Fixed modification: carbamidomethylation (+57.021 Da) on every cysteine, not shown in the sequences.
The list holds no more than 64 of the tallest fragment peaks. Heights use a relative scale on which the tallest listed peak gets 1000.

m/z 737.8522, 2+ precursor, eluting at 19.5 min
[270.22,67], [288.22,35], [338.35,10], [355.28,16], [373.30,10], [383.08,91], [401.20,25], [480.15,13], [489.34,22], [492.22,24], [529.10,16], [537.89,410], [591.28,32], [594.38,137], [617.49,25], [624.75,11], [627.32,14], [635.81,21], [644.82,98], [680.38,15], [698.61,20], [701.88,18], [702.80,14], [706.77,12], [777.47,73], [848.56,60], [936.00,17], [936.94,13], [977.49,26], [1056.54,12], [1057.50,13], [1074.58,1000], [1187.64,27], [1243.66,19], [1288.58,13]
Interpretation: SVTLPEACQQEGR (0.99)
PTMs: only the fixed ones; Molecular formula: C59H99N19O23S; Share of listed intensity explained: 86%; Backbone bonds with an ion: 9 of 12; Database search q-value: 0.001; Order not shown by the fragments: S1-V2, Q10-E11, G12-R13
Identified fragments: 1074.58 (y9), 537.89 (y9++), 594.38 (y10++), 644.82 (y11++), 777.47 (y6), 270.22 (b3-H2O), 848.56 (y7), 288.22 (b3), 1187.64 (y10), 977.49 (y8), 617.49 (y5), 401.20 (b4), 489.34 (y4), 635.81 (y11-H2O++), 698.61 (b7), 1243.66 (b11), 1056.54 (y9-H2O)

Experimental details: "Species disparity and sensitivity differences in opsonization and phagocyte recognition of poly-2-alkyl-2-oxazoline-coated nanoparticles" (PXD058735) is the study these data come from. Digestion was done with trypsin. Acquired on LTQ Orbitrap with CID. The fragment scans are low resolution (about ±0.5 m/z).